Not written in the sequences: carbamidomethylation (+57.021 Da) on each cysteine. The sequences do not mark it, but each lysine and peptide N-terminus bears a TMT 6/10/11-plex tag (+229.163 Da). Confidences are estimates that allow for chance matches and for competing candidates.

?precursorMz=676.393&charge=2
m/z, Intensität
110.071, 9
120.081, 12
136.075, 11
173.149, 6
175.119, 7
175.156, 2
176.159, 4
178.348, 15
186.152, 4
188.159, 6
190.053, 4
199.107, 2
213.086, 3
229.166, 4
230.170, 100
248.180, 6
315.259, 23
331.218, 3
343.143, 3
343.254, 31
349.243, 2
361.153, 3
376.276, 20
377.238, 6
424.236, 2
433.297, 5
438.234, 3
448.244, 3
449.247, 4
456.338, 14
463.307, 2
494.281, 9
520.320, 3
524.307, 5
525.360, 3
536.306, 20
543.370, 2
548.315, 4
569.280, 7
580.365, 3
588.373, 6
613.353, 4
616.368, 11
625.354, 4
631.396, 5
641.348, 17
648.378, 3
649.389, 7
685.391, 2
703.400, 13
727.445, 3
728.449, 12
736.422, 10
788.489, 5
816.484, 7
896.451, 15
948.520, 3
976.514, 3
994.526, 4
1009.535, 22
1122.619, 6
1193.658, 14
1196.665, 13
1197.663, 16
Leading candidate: ILCSICK
Assignment confidence: leaning, 70%
Not ruled out: ILCISCK - doubtful, 5%
Measured neutral mass: 1350.771 Da
Fragment ions for the leading candidate: tag ion 230.170 | a1 315.259 | int LCS-H2O 343.143 | b1 343.254 | int LCS 361.153 | y1 376.276 | b2 456.338 | y2 536.306 | a3 588.373 | b3 616.368 | y3 649.389 | b4-H2O 685.391 | b4 703.400 | y4 736.422 | a5 788.489 | b5 816.484 | y5 896.451 | a6 948.520 | b6 976.514 | y6 1009.535

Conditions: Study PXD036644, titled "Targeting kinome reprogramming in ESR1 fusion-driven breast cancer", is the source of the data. Species in the dataset: Homo sapiens and Mus musculus. Recorded for this sample: material: patient-derived xenograft tumor; clinical group: ER-positive breast cancer; fraction: 04. The digesting enzyme was trypsin. Data were collected with HCD fragmentation on LTQ Orbitrap.